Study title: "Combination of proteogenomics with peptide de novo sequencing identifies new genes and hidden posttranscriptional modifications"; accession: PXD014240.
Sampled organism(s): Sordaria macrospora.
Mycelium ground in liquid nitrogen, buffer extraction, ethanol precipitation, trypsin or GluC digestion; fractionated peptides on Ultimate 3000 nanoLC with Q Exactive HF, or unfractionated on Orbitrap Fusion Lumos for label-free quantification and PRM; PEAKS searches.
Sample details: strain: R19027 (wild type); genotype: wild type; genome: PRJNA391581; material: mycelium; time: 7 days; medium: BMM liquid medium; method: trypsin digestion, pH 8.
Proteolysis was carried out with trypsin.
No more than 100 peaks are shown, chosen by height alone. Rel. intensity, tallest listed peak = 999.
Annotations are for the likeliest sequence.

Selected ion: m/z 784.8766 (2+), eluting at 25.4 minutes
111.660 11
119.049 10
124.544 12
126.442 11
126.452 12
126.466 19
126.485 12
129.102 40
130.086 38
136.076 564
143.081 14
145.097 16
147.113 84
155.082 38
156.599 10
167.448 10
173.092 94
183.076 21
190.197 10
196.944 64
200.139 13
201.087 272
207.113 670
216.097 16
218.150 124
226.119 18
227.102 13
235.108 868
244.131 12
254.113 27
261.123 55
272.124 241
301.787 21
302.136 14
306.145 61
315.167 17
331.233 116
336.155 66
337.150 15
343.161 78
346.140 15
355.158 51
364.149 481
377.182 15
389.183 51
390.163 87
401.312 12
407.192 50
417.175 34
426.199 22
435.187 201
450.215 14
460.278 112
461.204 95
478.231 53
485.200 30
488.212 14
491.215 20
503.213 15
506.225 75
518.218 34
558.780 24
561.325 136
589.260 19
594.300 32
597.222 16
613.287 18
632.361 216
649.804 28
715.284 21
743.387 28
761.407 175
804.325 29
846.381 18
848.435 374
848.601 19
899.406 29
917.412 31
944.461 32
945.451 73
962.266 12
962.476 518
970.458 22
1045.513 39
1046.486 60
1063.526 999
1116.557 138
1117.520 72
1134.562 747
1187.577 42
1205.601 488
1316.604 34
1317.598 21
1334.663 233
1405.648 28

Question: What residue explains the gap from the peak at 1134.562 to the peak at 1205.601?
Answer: Difference 71.039, in line with alanine (A) (residue mass 71.037).

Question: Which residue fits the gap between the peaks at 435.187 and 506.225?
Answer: The gap is 71.038, which matches alanine (A), residue mass 71.037.

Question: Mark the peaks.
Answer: 1063.526 y10 | 235.108 b2 | 1134.562 y11 | 207.113 a2 | 136.076 Y immonium | 962.476 y9 | 1205.601 y12 | 364.149 b3 | 848.435 y8 | 201.087 internal-AE | 272.124 internal-AEA | 632.361 y6 | 435.187 b4 | 761.407 y7 | 1116.557 y11-18 | 561.325 y5 | 218.150 y2 | 331.233 y3 | 460.278 y4 | 173.092 internal-AT | 147.113 y1 | 343.161 internal-AEAA | 506.225 b5 | 945.451 y9-17 | 336.155 a3 | 478.231 a5 | 407.192 a4 | 129.102 y1-18 | 1045.513 y10-18 | 130.086 y1-17 | 155.082 internal-AT-18 | 417.175 b4-18 | 594.300 y12-18^2+ | 944.461 y9-18 | 743.387 y7-18 | 254.113 internal-AEA-18 | 558.780 y11-18^2+ | 183.076 internal-AE-18 | 589.260 b6-18 | 226.119 internal-AAT-18 | 216.097 internal-TN | 145.097 internal-AT-28 | 346.140 b3-18 | 488.212 b5-18 | 302.136 internal-EAT | 143.081 internal-AA | 200.139 y2-18 | 244.131 internal-AAT

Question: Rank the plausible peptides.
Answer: YAEAATNSEATELAK
Posterior probability: 99%

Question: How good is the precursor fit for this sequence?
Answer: Calculated m/z 784.8756 implies an error of +1.3 ppm.